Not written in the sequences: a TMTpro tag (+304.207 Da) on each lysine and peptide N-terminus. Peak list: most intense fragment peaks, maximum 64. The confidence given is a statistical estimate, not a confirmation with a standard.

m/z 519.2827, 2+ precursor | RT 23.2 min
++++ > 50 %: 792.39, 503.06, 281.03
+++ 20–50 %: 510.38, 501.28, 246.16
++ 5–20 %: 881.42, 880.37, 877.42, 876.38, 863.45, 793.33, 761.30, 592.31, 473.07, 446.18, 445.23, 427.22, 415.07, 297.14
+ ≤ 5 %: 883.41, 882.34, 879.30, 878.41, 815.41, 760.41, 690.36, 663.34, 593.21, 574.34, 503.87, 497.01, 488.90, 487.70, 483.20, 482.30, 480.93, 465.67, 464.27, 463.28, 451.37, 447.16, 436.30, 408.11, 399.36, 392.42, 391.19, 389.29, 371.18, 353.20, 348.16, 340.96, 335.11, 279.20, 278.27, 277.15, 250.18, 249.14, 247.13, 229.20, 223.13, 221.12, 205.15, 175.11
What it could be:
- SAEAEAR (0.98)
PTMs: only the fixed ones | Chemical formula: C36[13C]7H73N11[15N]2O16 | Theoretical neutral mass: 1036.5474 Da | Explained intensity: 32% | Bond coverage: 5 of 6 | Measured neutral mass: 1036.551 Da
Fragment ions: 175.11 is y1 | 229.20 is y2-NH3 | 246.16 is y2 | 445.23 is b2-H2O | 446.18 is y4 | 447.16 is y4 isotope | 463.28 is b2 | 510.38 is precursor-H2O 2+ | 574.34 is b3-H2O | 592.31 is b3 | 593.21 is b3 isotope | 663.34 is b4 | 792.39 is b5 | 793.33 is b5 isotope | 863.45 is b6

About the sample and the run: The analysed material came from Drosophila melanogaster. Sample details: material: larval brain; extract: streptavidin pull-down of biotinylated proteins. The proteins underwent trypsin digestion. The measurements used Orbitrap Fusion Lumos as the mass spectrometer and CID for fragmentation. Fragment m/z values are accurate only to about 0.5.